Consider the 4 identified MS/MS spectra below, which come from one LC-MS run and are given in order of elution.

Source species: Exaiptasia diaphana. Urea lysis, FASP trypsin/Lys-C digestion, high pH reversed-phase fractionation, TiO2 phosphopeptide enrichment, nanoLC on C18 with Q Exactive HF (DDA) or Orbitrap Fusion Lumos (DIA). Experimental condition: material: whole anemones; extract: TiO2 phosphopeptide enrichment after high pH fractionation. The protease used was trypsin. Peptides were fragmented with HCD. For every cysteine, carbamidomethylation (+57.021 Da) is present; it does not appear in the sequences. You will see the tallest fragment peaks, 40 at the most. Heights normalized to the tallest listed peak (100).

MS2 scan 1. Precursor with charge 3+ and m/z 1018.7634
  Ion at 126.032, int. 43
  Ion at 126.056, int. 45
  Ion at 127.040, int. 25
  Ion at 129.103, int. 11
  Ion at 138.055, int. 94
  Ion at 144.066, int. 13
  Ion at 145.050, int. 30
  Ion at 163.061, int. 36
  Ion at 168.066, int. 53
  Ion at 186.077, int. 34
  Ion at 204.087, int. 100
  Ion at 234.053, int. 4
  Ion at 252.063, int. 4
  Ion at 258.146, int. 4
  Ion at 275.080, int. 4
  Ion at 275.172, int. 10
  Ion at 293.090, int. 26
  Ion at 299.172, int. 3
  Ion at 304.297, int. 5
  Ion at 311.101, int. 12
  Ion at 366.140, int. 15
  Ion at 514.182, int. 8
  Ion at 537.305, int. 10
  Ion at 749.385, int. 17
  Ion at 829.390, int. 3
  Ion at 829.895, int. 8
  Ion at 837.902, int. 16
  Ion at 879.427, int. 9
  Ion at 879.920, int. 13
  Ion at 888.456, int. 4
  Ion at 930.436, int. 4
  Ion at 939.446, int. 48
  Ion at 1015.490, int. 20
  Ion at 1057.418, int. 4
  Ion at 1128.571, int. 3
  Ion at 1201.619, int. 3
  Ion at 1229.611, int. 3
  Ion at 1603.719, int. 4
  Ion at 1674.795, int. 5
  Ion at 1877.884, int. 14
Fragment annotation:
| m/z | ion |
|---|---|
| 129.103 | y1-H2O |
| 138.055 | ox HexNAc fragment |
| 144.066 | ox HexNAc fragment |
| 168.066 | ox HexNAc-2H2O |
| 186.077 | ox HexNAc-H2O |
| 204.087 | ox HexNAc |
| 258.146 | y2-NH3 |
| 275.172 | y2 |
| 366.140 | ox HexHexNAc |
| 537.305 | y4 |
| 749.385 | y6 |
| 837.902 | Y0^2 |
| 939.446 | Y1^2 |
| 1015.490 | y8 |
| 1128.571 | y9 |
| 1229.611 | y10 |
| 1674.795 | Y0 |
| 1877.884 | Y1 |
Peptide call: TEN[Glycan:HexNAc2Hex6]TTIHEPDYVQK picked at isotope +1
Chance of being right: 90%
Calculated monoisotopic mass: 3052.2654 Da; Explained intensity: 61%; Cleavages seen: 6 of 13; Source protein: Vitamin K-dependent gamma-carboxylase (A0A913Y6F4); Location: 693-706; Species: Exaiptasia diaphana

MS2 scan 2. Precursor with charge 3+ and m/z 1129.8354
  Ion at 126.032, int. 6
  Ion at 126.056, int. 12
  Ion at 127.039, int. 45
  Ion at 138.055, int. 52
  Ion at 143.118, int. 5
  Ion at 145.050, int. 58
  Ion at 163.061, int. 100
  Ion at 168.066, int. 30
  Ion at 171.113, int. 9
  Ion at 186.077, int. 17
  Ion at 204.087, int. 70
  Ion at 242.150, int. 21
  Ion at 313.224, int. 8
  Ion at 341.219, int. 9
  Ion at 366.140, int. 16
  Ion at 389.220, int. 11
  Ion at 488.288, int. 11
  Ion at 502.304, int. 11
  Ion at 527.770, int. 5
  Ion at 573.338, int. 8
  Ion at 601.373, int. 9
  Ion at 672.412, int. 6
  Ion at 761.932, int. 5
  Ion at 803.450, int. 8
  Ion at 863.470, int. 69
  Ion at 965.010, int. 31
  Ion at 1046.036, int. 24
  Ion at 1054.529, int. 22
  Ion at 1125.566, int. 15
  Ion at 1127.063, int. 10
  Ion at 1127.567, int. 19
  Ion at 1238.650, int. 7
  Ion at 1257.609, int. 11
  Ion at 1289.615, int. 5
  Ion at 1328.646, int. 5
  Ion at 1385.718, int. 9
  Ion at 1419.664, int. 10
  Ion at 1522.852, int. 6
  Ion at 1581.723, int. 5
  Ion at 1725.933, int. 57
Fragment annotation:
| m/z | ion |
|---|---|
| 138.055 | ox HexNAc fragment |
| 143.118 | a2 |
| 168.066 | ox HexNAc-2H2O |
| 171.113 | b2 |
| 186.077 | ox HexNAc-H2O |
| 204.087 | ox HexNAc |
| 242.150 | b3 |
| 313.224 | a4 |
| 341.219 | b4 |
| 366.140 | ox HexHexNAc |
| 389.220 | AAVF internal |
| 488.288 | b5 |
| 601.373 | b6 |
| 672.412 | b7 |
| 761.932 | Y0^2 |
| 863.470 | Y1^2 |
| 965.010 | Y2^2 |
| 1046.036 | Y3^2 |
| 1127.063 | Y4^2 |
| 1127.567 | Y4^2 13C |
| 1522.852 | Y0 |
| 1725.933 | Y1 |
Peptide call: VAAVFIAPQHN[Glycan:HexNAc2Hex9]VTR
Chance of being right: 90%
Calculated monoisotopic mass: 3386.4758 Da; Explained intensity: 59%; Cleavages seen: 6 of 13; Source protein: TLC domain-containing protein (A0A913WYS6); Location: 46-59; Species: Exaiptasia diaphana

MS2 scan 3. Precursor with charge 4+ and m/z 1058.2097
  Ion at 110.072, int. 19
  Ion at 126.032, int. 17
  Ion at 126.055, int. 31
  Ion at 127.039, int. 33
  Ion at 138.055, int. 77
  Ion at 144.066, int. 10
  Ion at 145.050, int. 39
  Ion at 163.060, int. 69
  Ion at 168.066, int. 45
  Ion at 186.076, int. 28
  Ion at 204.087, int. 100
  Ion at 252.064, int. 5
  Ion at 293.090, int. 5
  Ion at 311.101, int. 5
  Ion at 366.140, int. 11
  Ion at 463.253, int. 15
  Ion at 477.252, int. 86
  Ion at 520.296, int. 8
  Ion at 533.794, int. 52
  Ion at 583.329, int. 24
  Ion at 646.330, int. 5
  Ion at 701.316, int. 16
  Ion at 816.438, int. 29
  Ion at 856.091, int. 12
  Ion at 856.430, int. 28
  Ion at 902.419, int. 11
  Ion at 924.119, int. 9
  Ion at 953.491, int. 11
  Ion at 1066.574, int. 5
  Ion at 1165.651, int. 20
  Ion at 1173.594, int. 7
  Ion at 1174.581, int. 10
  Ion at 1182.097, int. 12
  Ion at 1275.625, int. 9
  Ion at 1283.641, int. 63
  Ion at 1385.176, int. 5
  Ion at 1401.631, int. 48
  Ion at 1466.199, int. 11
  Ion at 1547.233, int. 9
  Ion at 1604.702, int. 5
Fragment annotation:
| m/z | ion |
|---|---|
| 110.072 | immonium H |
| 138.055 | ox HexNAc fragment |
| 144.066 | ox HexNAc fragment |
| 168.066 | ox HexNAc-2H2O |
| 186.076 | ox HexNAc-H2O |
| 204.087 | ox HexNAc |
| 366.140 | ox HexHexNAc |
| 477.252 | b8^2 |
| 533.794 | b9^2 |
| 583.329 | b10^2 |
| 646.330 | b5 |
| 816.438 | b7 |
| 856.091 | Y1^3 |
| 856.430 | Y1^3 13C |
| 953.491 | b8 |
| 1066.574 | b9 |
| 1165.651 | b10 |
| 1182.097 | Y0^2 |
| 1283.641 | Y1^2 |
| 1385.176 | Y2^2 |
| 1466.199 | Y3^2 |
| 1547.233 | Y4^2 |
Peptide call: LNRFDAVHIVPGSEN[Glycan:HexNAc2Hex9]GTFYAR picked at isotope +2
Chance of being right: 90%
Calculated monoisotopic mass: 4226.8160 Da; Explained intensity: 66%; Cleavages seen: 5 of 20; Source protein: BIG2 domain-containing protein (A0A913XJZ4); Location: 2815-2835; Species: Exaiptasia diaphana

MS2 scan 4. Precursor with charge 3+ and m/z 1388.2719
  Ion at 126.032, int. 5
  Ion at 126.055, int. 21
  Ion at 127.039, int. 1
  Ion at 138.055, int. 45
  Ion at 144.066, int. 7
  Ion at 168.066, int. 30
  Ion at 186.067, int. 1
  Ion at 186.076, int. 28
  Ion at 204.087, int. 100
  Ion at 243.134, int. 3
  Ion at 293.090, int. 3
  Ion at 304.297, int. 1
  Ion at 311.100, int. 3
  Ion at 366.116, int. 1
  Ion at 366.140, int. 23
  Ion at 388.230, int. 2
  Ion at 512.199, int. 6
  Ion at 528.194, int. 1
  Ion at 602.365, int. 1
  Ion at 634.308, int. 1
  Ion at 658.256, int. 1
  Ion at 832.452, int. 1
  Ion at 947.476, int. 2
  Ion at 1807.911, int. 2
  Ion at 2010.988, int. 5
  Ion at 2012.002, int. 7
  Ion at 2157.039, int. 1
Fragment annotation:
| m/z | ion |
|---|---|
| 138.055 | ox HexNAc fragment |
| 144.066 | ox HexNAc fragment |
| 168.066 | ox HexNAc-2H2O |
| 186.076 | ox HexNAc-H2O |
| 204.087 | ox HexNAc |
| 243.134 | b2 |
| 366.140 | ox HexHexNAc |
| 388.230 | y3 |
| 528.194 | ox Hex2HexNAc |
| 602.365 | y5 |
| 634.308 | b5 |
| 832.452 | y7 |
| 947.476 | y8 |
| 1807.911 | Y0 |
| 2010.988 | Y1 |
| 2012.002 | Y1 13C |
Peptide call: LEYLDINDTETINVR with an N-glycan of about 2353 Da, composition not settled, taking the precursor as the M+2 isotope peak
Chance of being right: 90%